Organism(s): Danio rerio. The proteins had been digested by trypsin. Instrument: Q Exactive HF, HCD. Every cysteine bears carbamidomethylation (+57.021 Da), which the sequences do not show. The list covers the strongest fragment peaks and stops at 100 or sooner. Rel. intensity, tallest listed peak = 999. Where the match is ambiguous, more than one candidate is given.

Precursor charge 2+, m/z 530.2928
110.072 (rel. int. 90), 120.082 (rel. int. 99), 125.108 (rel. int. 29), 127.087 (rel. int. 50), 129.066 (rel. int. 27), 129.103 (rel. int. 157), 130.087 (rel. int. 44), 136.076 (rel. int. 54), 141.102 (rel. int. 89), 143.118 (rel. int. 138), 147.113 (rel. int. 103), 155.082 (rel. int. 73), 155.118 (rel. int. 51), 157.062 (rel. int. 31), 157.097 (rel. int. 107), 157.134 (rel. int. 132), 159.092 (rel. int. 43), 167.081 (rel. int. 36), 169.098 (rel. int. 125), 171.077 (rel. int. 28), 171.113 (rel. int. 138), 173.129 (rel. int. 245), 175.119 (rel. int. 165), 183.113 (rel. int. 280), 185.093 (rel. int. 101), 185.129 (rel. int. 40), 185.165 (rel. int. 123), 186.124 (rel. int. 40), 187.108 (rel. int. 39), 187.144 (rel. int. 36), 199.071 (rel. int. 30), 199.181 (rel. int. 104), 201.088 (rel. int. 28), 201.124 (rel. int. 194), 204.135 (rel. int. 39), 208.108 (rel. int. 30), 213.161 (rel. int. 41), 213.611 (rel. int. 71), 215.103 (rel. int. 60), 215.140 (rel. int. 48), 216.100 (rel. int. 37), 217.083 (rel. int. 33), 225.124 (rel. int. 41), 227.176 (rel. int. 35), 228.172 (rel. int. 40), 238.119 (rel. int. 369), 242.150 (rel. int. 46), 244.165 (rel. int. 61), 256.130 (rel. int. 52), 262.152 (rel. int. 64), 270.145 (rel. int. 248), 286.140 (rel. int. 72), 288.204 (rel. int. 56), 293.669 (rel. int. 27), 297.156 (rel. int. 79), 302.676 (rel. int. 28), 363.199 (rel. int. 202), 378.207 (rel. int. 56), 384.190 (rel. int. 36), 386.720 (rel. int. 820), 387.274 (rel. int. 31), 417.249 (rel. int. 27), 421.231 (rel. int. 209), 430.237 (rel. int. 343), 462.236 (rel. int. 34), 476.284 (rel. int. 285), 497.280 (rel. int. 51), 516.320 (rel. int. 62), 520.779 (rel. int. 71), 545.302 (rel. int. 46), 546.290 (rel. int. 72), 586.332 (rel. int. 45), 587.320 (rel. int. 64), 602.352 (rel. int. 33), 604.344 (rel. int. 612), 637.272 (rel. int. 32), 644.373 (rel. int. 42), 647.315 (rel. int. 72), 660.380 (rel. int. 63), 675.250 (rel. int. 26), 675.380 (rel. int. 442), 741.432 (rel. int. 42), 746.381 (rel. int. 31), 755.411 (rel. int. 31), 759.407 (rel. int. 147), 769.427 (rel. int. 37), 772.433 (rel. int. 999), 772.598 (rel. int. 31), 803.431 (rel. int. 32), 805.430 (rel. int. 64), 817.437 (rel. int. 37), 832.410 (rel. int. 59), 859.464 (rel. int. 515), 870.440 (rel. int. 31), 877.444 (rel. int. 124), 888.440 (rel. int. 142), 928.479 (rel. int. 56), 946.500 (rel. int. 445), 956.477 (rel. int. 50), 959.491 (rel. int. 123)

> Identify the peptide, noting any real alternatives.
* LSSPAQLTSR (prob. 0.99)

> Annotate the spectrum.
772.433 [y7] | 386.720 [y7²⁺] | 604.344 [y5] | 859.464 [y8] | 946.500 [y9] | 675.380 [y6] | 238.119 [internal SPA-H2O] | 430.237 [y8²⁺] | 476.284 [y4] | 183.113 [b2-H2O] | 270.145 [b3-H2O] | 173.129 [a2] | 421.231 [y8-H2O²⁺] | 363.199 [y3] | 201.124 [b2] | 175.119 [y1] | 169.098 [internal PA] | 157.097 [internal SP-CO] | 185.093 [internal SP] | 141.102 [internal PA-CO] | 297.156 [internal PAQ] | 262.152 [y2] | 587.320 [y5-NH3] | 378.207 [y7-NH3²⁺] | 928.479 [y9-H2O] | 256.130 [internal SPA] | 215.140 [internal LT] | 242.150 [internal QL] | 586.332 [y5-H2O] | 384.190 [internal SPAQ] | 167.081 [internal SP-H2O] | 187.144 [internal LT-CO] | 755.411 [y7-NH3] | 302.676 [y5²⁺] | 293.669 [y5-H2O²⁺]

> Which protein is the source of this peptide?
chymotrypsin (ctrl, Q66HW9), residues 125 to 134.

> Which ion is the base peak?
You are looking at y7 at m/z 772.433, which corresponds to the last 7 residues (PAQLTSR), charge 1+.

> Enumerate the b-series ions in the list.
b2.